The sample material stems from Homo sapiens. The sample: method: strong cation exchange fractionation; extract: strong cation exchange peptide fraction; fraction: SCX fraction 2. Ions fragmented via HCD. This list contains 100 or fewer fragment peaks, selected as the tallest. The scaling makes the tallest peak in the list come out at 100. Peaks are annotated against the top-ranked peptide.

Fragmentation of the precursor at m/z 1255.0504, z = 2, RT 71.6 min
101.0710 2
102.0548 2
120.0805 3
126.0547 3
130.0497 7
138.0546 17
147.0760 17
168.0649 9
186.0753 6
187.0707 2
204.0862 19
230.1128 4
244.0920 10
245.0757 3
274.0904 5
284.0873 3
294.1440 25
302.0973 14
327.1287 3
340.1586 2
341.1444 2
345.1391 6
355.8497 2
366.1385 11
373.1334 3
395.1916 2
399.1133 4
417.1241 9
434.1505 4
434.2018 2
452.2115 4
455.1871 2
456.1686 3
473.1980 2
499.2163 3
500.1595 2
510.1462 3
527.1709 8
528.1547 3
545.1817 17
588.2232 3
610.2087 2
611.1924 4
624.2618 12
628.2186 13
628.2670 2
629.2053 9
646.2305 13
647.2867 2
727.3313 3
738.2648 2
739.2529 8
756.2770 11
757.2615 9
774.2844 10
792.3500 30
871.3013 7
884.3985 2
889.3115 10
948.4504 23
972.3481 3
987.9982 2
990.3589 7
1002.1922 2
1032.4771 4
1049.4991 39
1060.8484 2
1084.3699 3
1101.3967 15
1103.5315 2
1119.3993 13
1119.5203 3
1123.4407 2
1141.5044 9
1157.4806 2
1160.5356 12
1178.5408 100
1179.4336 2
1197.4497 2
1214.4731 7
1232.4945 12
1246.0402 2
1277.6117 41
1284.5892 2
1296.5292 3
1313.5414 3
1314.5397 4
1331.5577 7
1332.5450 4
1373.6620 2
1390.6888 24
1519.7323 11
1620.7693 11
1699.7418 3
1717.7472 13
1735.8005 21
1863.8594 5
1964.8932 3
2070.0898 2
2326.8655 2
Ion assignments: {"y11": 1178.5408, "y12": 1277.6117, "y10": 1049.4991, "y8": 792.3500, "y2": 294.1440, "y13": 1390.6888, "y9": 948.4504, "y16": 1735.8005, "y1": 147.0760, "b5": 545.1817, "b10-H2O": 1101.3967, "b3": 302.0973, "b6-H2O": 628.2186, "b6": 646.2305, "b10": 1119.3993, "b15": 1717.7472, "y6": 624.2618, "y11-H2O": 1160.5356, "b11": 1232.4945, "y14": 1519.7323, "b7-H2O": 756.2770, "y15": 1620.7693, "b7": 774.2844, "internal DQ": 244.0920, "b8": 889.3115, "b6-NH3": 629.2053, "b4": 417.1241, "b7-NH3": 757.2615, "b5-H2O": 527.1709, "b9": 990.3589, "y1-NH3": 130.0497, "b8-H2O": 871.3013, "b11-H2O": 1214.4731, "b12": 1331.5577, "internal DQT": 345.1391, "y17": 1863.8594, "b12-NH3": 1314.5397, "y10-NH3": 1032.4771, "b4-H2O": 399.1133, "y4": 452.2115, "internal QT": 230.1128, "internal EDQ": 373.1334, "imm(F)": 120.0805, "internal DQT-H2O": 327.1287, "y18": 1964.8932, "b12-H2O": 1313.5414, "b3-H2O": 284.0873, "internal PAGDGT": 499.2163, "b5-NH3": 528.1547, "internal ED": 245.0757, "b9-H2O": 972.3481, "b15-H2O": 1699.7418, "internal GE": 187.0707, "internal DQTQ": 473.1980, "y13-NH3": 1373.6620, "y3": 395.1916, "internal PAGD": 341.1444, "parent-H2O++": 1246.0402, "imm(Q)": 101.0710, "y4-H2O": 434.2018, "imm(E)": 102.0548}
Possible identities:
* DGEDQTQDTELVETRPAGDGTFQ, probability 99%
PTMs: none
Molecular formula: C102H157N29O45
Calculated mass: 2508.0888 Da
Mass error: -1.0 ppm
Intensity explained: 80%
Observed mass: 2508.086 Da